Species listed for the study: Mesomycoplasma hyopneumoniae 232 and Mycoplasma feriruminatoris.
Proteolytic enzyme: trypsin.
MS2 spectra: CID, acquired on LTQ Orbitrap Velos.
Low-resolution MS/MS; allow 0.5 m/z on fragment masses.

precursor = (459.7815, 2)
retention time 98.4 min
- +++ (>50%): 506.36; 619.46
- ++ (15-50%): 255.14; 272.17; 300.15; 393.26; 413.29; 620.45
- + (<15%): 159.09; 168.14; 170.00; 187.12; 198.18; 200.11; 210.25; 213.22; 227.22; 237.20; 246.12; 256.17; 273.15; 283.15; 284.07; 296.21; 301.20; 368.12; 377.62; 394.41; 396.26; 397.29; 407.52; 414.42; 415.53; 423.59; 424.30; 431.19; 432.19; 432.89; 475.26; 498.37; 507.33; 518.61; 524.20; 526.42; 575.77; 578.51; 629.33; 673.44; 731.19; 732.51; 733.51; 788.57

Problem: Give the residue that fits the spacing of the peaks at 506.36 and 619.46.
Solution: With a residue mass of 113.08, leucine or isoleucine (L/I) matches the gap of 113.10.

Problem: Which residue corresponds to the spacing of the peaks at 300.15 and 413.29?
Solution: Subtraction gives 113.14, which matches the residue mass of leucine or isoleucine (L/I) (113.08).

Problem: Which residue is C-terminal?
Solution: R (arginine).

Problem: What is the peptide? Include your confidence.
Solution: WLILFAR
How sure: 99%
Alternatives: n/a

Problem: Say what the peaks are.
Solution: 619.46 [y5]; 506.36 [y4]; 300.15 [b2]; 272.17 [a2]; 620.45 [y5 isotope]; 393.26 [y3]; 413.29 [b3]; 732.51 [y6]; 507.33 [y4 isotope]; 283.15 [b2-NH3]; 733.51 [y6 isotope]; 394.41 [y3 isotope]; 396.26 [b3-NH3]; 414.42 [b3 isotope]; 526.42 [b4]; 246.12 [y2]; 498.37 [a4]; 397.29 [b3-NH3 isotope]